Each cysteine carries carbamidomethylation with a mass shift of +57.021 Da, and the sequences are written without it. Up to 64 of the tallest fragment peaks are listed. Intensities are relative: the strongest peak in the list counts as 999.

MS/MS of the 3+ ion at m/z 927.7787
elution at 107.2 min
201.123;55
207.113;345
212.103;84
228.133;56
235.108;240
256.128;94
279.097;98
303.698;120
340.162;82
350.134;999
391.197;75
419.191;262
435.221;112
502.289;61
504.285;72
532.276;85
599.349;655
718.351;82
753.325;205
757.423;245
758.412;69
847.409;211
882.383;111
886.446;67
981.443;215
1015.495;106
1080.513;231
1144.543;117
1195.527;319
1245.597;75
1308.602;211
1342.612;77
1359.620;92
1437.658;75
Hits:
- AYDIPSAYIWEINTEEEGTPNQIK [0.90]
Mods: none
Molecular formula: C125H185N29O43
Theoretical neutral mass: 2780.3181 Da
Error: -1.4 ppm
Intensity explained: 67%
Cleavages seen: 11 of 23
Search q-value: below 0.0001
Protein: Metal ABC transporter substrate-binding lipoprotein SloC (sloC, Q9KIJ3)
Protein's organism: Streptococcus mutans
Neutral mass: 2780.314 Da
What each peak is:
207.113 a2
212.103 int. PN
228.133 int. IN
235.108 b2
256.128 int. PSA
279.097 int. YD
340.162 int. PNQ
350.134 b3
419.191 int. PSAY
435.221 y8-NH3++
502.289 y4
532.276 int. PSAYI
599.349 y5
718.351 b7
757.423 y7
886.446 y8
1015.495 y9
1144.543 y10
1245.597 y11
1342.612 y12-NH3
1359.620 y12

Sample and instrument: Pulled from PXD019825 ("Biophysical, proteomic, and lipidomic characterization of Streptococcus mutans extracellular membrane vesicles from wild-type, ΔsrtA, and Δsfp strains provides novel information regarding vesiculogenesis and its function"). Sample organism: Streptococcus mutans serotype C. The sample: material: cytoplasmic membrane; medium: Terleckyj defined medium; genotype: srtA deletion. Enzyme: trypsin. Measurements were performed with Q Exactive HF as the instrument.